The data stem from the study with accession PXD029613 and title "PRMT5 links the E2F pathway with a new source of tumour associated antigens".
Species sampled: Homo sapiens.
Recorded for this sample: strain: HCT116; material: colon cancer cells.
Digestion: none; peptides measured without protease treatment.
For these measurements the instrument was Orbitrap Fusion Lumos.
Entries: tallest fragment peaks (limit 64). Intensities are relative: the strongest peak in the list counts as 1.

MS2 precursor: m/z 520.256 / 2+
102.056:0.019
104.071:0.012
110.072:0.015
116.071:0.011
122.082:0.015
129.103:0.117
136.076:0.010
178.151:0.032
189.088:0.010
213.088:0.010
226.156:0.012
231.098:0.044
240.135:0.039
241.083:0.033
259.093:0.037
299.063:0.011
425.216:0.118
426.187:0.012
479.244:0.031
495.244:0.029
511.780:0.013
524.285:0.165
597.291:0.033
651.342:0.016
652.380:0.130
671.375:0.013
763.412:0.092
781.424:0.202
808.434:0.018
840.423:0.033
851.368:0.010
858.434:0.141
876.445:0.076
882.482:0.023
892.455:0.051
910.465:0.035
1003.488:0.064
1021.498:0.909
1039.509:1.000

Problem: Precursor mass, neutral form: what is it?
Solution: By the relation M = (m/z − 1.00728) × 2, M is 1038.497 Da.

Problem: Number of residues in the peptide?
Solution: 8 residues.

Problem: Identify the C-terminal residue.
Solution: Y (tyrosine).

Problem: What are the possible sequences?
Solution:
1. EEEKVSRY, secure

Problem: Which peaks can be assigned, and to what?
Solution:
m/z 102.056: a1
m/z 136.076: immonium Y
m/z 231.098: a2
m/z 241.083: b2-18
m/z 259.093: b2
m/z 425.216: y3
m/z 524.285: y4
m/z 597.291: b5-18
m/z 652.380: y5
m/z 763.412: y6-18
m/z 781.424: y6
m/z 840.423: b7-18
m/z 858.434: b7
m/z 892.455: y7-18
m/z 910.465: y7
m/z 1039.509: prec

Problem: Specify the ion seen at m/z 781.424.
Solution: m/z: 781.424 | Ion: y6 | Description: the last 6 residues (EKVSRY), charge 1+

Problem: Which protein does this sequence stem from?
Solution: Arf-GAP with Rho-GAP domain, ANK repeat and PH domain-containing protein 1 (ARAP1, Q96P48), residues 1060 to 1067.